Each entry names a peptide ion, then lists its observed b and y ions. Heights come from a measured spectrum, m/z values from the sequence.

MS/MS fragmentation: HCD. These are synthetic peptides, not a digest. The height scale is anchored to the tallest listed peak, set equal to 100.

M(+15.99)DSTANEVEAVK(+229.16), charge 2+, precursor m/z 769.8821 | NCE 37
263.070: 58 <b2>; 350.102: 12 <b3>;
376.276: 100 <y1>; 451.149: 2 <b4>;
475.344: 38 <y2>; 522.186: 2 <b5>;
546.381: 61 <y3>; 675.424: 83 <y4>;
765.272: 5 <b7>; 774.492: 52 <y5>;
903.535: 21 <y6>; 1017.578: 27 <y7>;
1088.615: 15 <y8>; 1189.663: 6 <y9>;
1276.695: 3 <y10>

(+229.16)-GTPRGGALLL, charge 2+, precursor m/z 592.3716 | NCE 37
132.102: 13 <y1>; 245.186: 44 <y2>;
287.192: 13 <b1>; 349.711: 5 <b5(2+)>;
358.270: 1 <y3>; 378.222: 6 <b6(2+)>;
388.239: 27 <b2>; 413.740: 24 <b7(2+)>;
449.279: 4 <y9(2+)>; 470.282: 87 <b8(2+)>;
486.329: 3 <y5>; 526.824: 100 <b9(2+)>;
641.393: 3 <b4>; 755.436: 2 <b6>;
796.504: 20 <y8>; 826.473: 6 <b7>;
897.552: 6 <y9>; 939.557: 22 <b8>;
1052.641: 4 <b9>

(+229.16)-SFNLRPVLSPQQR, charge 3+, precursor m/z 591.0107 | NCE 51
175.119: 62 <y1>; 264.648: 1 <y4(2+)>;
303.178: 10 <y2>; 308.164: 2 <y5(2+)>;
317.202: 61 <b1>; 424.253: 17 <b5(2+)>;
431.236: 3 <y3>; 464.271: 67 <b2>;
472.779: 7 <b6(2+)>; 522.314: 18 <b7(2+)>;
528.289: 26 <y4>; 578.314: 100 <b3>;
578.856: 5 <b8(2+)>; 615.321: 18 <y5>;
622.372: 5 <b9(2+)>; 691.398: 26 <b4>;
728.405: 18 <y6>; 827.473: 8 <y7>;
847.499: 2 <b5>; 924.526: 28 <y8>;
1043.620: 3 <b7>

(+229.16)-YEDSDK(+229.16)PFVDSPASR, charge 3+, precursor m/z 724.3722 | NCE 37
175.119: 23 <y1>; 262.151: 3 <y2>;
393.234: 11 <b1>; 430.241: 9 <y4>;
488.248: 1 <y9(2+)>; 517.273: 100 <y5>;
522.276: 9 <b2>; 598.814: 28 <b6(2+)>;
632.300: 7 <y6>; 637.303: 31 <b3>;
647.340: 3 <b7(2+)>; 666.877: 45 <y10(2+)>;
720.874: 8 <b8(2+)>; 731.368: 4 <y7>;
767.907: 14 <y12(2+)>; 770.408: 6 <b9(2+)>;
825.420: 4 <y13(2+)>; 827.922: 40 <b10(2+)>;
839.362: 45 <b5>; 871.438: 9 <b11(2+)>;
878.437: 4 <y8>; 889.942: 4 <y14(2+)>;
955.483: 2 <b13(2+)>; 975.489: 21 <y9>;
998.999: 11 <b14(2+)>; 1293.673: 2 <b7>

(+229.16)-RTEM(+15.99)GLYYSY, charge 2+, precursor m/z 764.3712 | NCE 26
182.081: 27 <y1>; 269.113: 64 <y2>;
386.271: 6 <b1>; 410.713: 4 <b5(2+)>;
432.177: 15 <y3>; 467.255: 24 <b6(2+)>;
548.787: 71 <b7(2+)>; 595.240: 4 <y4>;
630.318: 100 <b8(2+)>; 673.834: 88 <b9(2+)>;
763.397: 5 <b4>; 820.418: 3 <b5>;
933.503: 25 <b6>; 1096.566: 41 <b7>;
1259.629: 19 <b8>; 1346.661: 4 <b9>

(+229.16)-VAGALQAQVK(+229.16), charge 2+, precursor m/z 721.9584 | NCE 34
329.239: 100 <b1>; 376.276: 86 <y1>;
400.276: 33 <b2>; 457.297: 29 <b3>;
475.344: 35 <y2>; 528.334: 56 <b4>;
603.403: 37 <y3>; 641.418: 49 <b5>;
674.440: 49 <y4>; 769.477: 34 <b6>;
802.498: 29 <y5>; 840.514: 46 <b7>;
915.582: 26 <y6>; 1043.641: 23 <y8>;
1114.678: 59 <y9>

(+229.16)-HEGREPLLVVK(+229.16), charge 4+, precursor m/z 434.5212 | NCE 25
238.176: 6 <y2(2+)>; 287.710: 1 <y3(2+)>;
312.501: 3 <b6(3+)>; 350.196: 4 <b7(3+)>;
376.276: 43 <y1>; 387.891: 3 <b8(3+)>;
419.722: 2 <b5(2+)>; 468.248: 3 <b6(2+)>;
475.344: 55 <y2>; 524.790: 54 <b7(2+)>;
574.413: 13 <y3>; 581.333: 100 <b8(2+)>;
630.867: 39 <b9(2+)>

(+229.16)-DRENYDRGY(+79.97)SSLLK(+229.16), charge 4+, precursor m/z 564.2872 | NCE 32
245.184: 11 <y2(2+)>; 251.153: 6 <b2(2+)>;
301.726: 2 <y3(2+)>; 315.674: 4 <b3(2+)>;
345.197: 6 <b1>; 372.696: 5 <b4(2+)>;
376.276: 100 <y1>; 393.530: 13 <b7(3+)>;
412.537: 4 <b8(3+)>; 454.227: 2 <b5(2+)>;
489.360: 94 <y2>; 493.547: 12 <b9(3+)>;
511.741: 20 <b6(2+)>; 522.558: 13 <b10(3+)>;
551.568: 32 <b11(3+)>; 589.263: 42 <b12(3+)>;
602.444: 15 <y3>; 616.834: 13 <y8(2+)>;
626.958: 24 <b13(3+)>; 637.317: 9 <y13(3+)>;
674.347: 3 <y9(2+)>; 689.476: 7 <y4>;
755.879: 2 <y10(2+)>; 776.508: 2 <y5>;
783.333: 2 <b10(2+)>; 812.900: 5 <y11(2+)>;
826.849: 9 <b11(2+)>; 883.391: 11 <b12(2+)>;
939.933: 4 <b13(2+)>

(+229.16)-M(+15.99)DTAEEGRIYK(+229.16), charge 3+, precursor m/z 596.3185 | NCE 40
270.173: 1 <y2(2+)>; 326.715: 1 <y3(2+)>;
376.276: 55 <y1>; 377.206: 3 <b1>;
404.766: 4 <y4(2+)>; 433.276: 100 <y5(2+)>;
492.233: 4 <b2>; 497.798: 45 <y6(2+)>;
539.339: 87 <y2>; 562.319: 4 <y7(2+)>;
568.266: 2 <b8(2+)>; 593.280: 4 <b3>;
597.838: 51 <y8(2+)>; 648.361: 58 <y9(2+)>;
652.423: 42 <y3>; 664.317: 7 <b4>;
705.875: 34 <y10(2+)>; 793.360: 6 <b5>;
865.546: 2 <y5>; 922.403: 2 <b6>;
994.588: 1 <y6>; 1123.631: 2 <y7>;
1194.668: 2 <y8>

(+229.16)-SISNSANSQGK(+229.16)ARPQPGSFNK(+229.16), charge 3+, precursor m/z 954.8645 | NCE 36
317.202: 100 <b1>; 376.276: 43 <y1>;
430.286: 57 <b2>; 490.319: 14 <y2>;
517.318: 14 <b3>; 631.361: 29 <b4>;
718.393: 29 <b5>; 724.419: 14 <y4>;
873.015: 14 <y12(2+)>; 878.493: 71 <y6>;
880.494: 43 <b13(2+)>; 903.473: 29 <b7>;
980.560: 29 <y14(2+)>; 990.505: 14 <b8>;
993.050: 14 <b15(2+)>; 1073.100: 29 <y16(2+)>;
1103.605: 71 <y8>; 1116.616: 29 <y17(2+)>;
1173.638: 29 <y18(2+)>; 1217.154: 71 <y19(2+)>;
1244.159: 29 <b20(2+)>; 1273.696: 29 <y20(2+)>;
1330.743: 14 <y10>